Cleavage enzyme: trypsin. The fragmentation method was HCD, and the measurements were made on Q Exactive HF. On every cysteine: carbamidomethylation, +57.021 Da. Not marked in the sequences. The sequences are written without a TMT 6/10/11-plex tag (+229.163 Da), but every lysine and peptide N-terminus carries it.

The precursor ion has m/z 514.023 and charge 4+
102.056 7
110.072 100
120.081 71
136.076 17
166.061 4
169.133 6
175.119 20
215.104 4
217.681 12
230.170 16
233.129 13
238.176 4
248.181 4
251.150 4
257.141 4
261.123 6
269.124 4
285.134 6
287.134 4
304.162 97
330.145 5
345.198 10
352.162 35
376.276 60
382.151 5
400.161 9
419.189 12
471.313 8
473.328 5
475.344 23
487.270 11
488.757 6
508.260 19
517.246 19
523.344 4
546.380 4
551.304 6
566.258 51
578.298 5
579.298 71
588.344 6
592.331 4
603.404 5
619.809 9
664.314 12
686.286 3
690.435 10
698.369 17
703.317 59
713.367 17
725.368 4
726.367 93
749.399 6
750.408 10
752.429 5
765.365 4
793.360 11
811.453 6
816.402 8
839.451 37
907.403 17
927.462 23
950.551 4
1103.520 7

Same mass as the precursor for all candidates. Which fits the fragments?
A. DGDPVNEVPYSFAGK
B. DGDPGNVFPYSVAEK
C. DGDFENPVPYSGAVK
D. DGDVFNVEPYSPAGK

C. Matching b and y ions: 4 for A, 3 for B, 13 for C and 3 for D.

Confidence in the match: 99%
Assigned peaks: {"immonium E": 102.06, "immonium F": 120.08, "immonium Y": 136.08, "intact tag": 230.17, "y(2)^2+": 238.18, "b(1)": 345.20, "y(1)": 376.28, "y(2)": 475.34, "b(3)": 517.25, "y(3)": 546.38, "y(4)": 603.40, "b(4)": 664.31, "y(5)": 690.44, "a(5)": 765.37, "b(5)": 793.36, "b(6)": 907.40, "y(7)": 950.55, "b(8)": 1103.52}
Apparently also in the isolation window: DYAFIHFDER, charge 3, m/z 514.59; its peaks: y(1) 175.12, y(2) 304.16, y(3) 419.19, b(2) 508.26, y(4) 566.26, b(3) 579.30, y(5) 703.32, b(4) 726.37, y(6) 816.40, b(5) 839.45